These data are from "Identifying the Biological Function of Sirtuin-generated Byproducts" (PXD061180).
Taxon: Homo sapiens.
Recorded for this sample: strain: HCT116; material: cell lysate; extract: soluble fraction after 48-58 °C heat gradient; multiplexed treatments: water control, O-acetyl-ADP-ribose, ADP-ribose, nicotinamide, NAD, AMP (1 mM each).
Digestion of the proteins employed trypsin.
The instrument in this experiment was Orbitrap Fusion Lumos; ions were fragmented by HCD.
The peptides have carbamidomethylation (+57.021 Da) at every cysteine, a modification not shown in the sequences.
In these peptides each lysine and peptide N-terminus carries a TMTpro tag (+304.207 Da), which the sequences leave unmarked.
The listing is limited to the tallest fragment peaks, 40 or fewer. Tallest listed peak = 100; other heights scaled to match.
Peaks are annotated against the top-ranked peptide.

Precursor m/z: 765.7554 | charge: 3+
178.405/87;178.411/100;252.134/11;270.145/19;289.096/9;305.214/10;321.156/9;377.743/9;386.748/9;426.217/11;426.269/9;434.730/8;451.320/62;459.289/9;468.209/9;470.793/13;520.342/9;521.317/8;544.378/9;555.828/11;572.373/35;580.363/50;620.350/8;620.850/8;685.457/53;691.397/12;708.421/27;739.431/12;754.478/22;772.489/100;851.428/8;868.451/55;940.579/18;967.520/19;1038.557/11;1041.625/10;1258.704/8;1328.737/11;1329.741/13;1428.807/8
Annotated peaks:
int. PAT-H2O 252.134
int. PAT 270.145
int. CQ 289.096
whole tag 305.214
y4-NH3(2+) 426.217
y4(2+) 434.730
y1 451.320
b2 459.289
a3 544.378
b3 572.373
y2 580.363
b4 685.457
y3-NH3 691.397
y3 708.421
b5-H2O 754.478
b5 772.489
y4-NH3 851.428
y4 868.451
b7 940.579
y5 967.520
y6 1038.557
b8 1041.625
b11 1328.737
b11 13C 1329.741
Peptide call: PGILSPATSEAVCQEK
Confidence: very strong
Modifications: only the fixed ones; Chemical formula: C87[13C]14H169N21[15N]4O32S; Monoisotopic mass: 2294.2437 Da; Precursor mass error: +0.3 ppm; Intensity explained: 65%; Backbone bonds with an ion: 12 of 15; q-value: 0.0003; Source protein: TRAF family member-associated NF-kappa-B activator (TANK, Q92844); Protein positions: 253-268; Precursor neutral mass: 2294.244 Da